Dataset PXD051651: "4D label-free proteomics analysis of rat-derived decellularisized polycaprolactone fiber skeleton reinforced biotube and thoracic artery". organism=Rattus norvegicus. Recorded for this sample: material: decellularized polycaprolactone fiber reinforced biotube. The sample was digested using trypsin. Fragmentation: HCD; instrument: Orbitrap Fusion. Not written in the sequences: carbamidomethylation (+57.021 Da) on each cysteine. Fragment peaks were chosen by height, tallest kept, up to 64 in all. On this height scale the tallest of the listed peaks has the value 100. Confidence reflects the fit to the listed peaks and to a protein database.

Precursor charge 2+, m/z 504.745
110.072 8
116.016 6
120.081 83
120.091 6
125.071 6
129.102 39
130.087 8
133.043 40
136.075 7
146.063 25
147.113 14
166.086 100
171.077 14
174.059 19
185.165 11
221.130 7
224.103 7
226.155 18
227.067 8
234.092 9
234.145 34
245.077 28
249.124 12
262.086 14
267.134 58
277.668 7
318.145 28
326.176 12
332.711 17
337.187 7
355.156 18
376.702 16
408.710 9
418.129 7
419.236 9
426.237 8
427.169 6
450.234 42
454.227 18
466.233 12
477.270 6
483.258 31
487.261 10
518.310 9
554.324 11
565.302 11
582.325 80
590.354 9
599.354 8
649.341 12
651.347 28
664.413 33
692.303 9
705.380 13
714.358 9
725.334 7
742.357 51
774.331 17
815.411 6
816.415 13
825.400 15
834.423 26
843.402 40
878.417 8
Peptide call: KPEQVCTF
Assignment confidence: very high, 98%
Mods: only the fixed ones; Theoretical neutral mass: 1007.4746 Da; Cleavages seen: 5 of 7; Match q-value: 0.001; Species: Rattus norvegicus; Precursor neutral mass: 1007.475 Da; Peptide ends: one end was not made by the enzyme; Stretches of unproven order: K1-P2, E3-Q4
Interpreted peaks:
| m/z | ion |
|---|---|
| 166.086 | y1 |
| 267.134 | y2 |
| 427.169 | y3 |
| 226.155 | b2 |
| 483.258 | b4 |
| 582.325 | b5 |
| 742.357 | b6 |
| 843.402 | b7 |
| 249.124 | y2-H2O |
| 337.187 | b3-H2O |
| 466.233 | b4-NH3 |
| 565.302 | b5-NH3 |
| 725.334 | b6-NH3 |
| 825.400 | b7-H2O |
| 714.358 | a6 |
| 815.411 | a7 |
| 234.092 | int CT-CO |
| 262.086 | int CT |
| 454.227 | int PEQV |
| 120.081 | F immonium |
| 133.043 | C(cam) immonium |